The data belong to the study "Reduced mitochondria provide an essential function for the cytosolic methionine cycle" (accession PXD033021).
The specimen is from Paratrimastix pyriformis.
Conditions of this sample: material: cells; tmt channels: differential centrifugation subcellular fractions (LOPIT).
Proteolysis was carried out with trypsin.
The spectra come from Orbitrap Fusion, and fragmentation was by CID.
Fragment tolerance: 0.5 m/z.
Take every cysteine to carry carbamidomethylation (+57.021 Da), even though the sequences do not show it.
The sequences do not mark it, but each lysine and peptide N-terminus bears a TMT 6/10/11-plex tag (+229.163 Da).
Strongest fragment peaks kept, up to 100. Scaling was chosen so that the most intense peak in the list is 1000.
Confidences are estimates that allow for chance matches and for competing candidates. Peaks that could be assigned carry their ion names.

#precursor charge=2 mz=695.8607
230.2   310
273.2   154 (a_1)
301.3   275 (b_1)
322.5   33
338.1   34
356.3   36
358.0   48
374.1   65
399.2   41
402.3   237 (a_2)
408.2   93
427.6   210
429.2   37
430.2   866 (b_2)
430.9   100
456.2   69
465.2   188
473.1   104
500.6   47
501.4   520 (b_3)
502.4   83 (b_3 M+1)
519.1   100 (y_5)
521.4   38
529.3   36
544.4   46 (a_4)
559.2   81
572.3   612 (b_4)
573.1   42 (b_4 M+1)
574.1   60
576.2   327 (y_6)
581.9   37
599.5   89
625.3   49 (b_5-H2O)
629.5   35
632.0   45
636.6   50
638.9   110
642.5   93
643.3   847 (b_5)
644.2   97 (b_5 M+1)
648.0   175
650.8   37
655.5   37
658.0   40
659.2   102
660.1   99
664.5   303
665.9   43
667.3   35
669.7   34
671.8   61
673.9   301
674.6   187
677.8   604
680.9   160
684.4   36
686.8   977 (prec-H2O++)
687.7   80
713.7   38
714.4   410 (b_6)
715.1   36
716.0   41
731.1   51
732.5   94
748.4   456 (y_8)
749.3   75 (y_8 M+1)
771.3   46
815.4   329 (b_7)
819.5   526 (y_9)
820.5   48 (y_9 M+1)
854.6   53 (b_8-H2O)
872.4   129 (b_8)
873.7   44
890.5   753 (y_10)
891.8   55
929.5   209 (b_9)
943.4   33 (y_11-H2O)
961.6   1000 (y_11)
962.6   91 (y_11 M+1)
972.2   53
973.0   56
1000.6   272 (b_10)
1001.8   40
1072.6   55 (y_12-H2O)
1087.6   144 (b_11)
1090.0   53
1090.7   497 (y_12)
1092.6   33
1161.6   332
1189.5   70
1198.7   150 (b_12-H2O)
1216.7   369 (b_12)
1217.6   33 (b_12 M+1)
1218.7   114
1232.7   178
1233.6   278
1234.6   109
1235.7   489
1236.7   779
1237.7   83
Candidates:
  AEAAAATGGASER 0.99
Theoretical neutral mass: 1389.7051 Da
Explained intensity: 59%
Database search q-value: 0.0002
From protein: RNA-binding protein 34 (PAPYR_7736, A0ABQ8UFL6)
Residues: 249-261
Order not fixed by the main ion series: none